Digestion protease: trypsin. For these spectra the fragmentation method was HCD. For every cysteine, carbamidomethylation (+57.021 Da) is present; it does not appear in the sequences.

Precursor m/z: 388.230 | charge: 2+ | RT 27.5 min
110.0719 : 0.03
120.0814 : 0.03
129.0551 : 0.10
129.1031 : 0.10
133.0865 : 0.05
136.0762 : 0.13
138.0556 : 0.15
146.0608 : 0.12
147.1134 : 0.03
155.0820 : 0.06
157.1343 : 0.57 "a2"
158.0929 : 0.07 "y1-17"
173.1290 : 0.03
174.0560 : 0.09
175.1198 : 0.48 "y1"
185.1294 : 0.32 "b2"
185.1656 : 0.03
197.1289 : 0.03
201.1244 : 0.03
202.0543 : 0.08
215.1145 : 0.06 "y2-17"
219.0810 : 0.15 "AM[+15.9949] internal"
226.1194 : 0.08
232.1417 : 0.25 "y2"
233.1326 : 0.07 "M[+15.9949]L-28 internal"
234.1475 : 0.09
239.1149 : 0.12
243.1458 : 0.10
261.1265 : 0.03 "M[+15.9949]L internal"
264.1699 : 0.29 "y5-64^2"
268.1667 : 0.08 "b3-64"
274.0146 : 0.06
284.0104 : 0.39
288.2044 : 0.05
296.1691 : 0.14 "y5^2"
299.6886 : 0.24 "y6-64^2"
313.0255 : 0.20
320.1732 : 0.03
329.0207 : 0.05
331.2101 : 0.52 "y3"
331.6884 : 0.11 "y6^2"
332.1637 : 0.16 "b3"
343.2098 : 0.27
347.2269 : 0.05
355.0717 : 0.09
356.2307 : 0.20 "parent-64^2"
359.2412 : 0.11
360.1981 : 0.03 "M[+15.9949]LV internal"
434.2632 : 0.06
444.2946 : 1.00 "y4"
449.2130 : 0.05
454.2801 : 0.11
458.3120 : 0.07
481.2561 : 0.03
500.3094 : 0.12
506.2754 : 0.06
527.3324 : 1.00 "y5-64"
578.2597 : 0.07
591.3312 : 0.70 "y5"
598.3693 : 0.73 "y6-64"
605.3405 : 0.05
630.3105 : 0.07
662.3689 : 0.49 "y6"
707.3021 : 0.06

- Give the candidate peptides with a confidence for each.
  LAM[+15.9949]LVGR
Confidence: 0.99

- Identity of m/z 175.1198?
  The peak at m/z 175.1198 comes from y1, that is, the last residue (R), charge 1+.

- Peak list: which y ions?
  y1, y2, y3, y4, y5 and y6.